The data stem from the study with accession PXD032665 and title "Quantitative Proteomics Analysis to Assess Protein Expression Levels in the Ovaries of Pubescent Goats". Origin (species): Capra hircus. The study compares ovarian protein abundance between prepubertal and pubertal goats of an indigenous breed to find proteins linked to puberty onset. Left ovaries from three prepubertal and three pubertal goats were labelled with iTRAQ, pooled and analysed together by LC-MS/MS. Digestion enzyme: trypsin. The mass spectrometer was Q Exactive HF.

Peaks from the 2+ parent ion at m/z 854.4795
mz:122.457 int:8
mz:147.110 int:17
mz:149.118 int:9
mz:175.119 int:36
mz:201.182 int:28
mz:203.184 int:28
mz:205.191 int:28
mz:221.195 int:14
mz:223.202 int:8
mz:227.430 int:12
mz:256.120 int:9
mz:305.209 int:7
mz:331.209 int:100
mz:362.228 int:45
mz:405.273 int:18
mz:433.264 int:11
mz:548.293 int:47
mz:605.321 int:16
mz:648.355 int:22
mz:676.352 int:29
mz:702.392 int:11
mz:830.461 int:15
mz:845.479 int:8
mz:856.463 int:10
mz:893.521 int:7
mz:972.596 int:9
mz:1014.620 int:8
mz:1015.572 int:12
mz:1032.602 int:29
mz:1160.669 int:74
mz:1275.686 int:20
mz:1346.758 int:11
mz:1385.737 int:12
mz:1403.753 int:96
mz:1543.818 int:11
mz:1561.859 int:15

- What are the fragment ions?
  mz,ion
175.119,y(1)
331.209,y(3)
1032.602,y(7)
1160.669,y(9)
1275.686,y(10)
1346.758,y(11)
362.228,b(1)
433.264,b(2)
548.293,b(3)
605.321,b(4)
676.352,b(5)
1014.620,y(7)-H2O
1015.572,y(7)-NH3
405.273,a(2)
648.355,a(5)
845.479,precursor-H2O²⁺
305.209,whole tag

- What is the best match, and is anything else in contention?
  (itraq8)-GADGAPGK(itraq8)DGVR (0.99)